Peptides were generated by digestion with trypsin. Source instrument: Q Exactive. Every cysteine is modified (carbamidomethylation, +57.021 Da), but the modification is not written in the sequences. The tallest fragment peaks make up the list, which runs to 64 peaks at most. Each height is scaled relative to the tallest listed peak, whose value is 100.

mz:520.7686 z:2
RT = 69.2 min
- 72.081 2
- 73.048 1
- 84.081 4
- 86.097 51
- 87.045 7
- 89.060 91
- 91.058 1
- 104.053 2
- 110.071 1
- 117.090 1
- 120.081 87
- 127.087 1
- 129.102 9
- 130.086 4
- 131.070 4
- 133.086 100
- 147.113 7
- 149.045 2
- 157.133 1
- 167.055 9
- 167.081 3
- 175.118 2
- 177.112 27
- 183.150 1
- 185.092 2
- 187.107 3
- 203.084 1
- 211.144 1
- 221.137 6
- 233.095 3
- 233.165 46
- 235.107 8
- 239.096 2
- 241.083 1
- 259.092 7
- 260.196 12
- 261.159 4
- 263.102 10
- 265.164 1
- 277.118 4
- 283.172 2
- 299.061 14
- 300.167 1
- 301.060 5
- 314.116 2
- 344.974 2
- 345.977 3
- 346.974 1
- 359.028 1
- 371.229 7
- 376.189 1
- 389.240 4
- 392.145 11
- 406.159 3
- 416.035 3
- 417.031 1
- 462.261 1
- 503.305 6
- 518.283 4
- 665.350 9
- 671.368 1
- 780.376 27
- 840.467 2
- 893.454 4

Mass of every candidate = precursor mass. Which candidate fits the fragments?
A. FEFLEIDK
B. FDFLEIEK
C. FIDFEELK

It's C: FIDFEELK.

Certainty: almost certain
Labelled peaks: 84.081 = imm(K-NH3) | 86.097 = imm(L/I) | 120.081 = imm(F) | 129.102 = y_1-H2O+ | 130.086 = y_1-NH3+ | 147.113 = y_1+ | 233.165 = a_2+ | 235.107 = internal-DF-CO | 241.083 = internal-EE-H2O | 259.092 = internal-EE | 260.196 = y_2+ | 261.159 = b_2+ | 263.102 = internal-DF | 277.118 = internal-FE | 371.229 = y_3-H2O+ | 376.189 = b_3+ | 389.240 = y_3+ | 392.145 = internal-DFE | 406.159 = internal-FEE | 518.283 = y_4+ | 665.350 = y_5+ | 780.376 = y_6+ | 893.454 = y_7+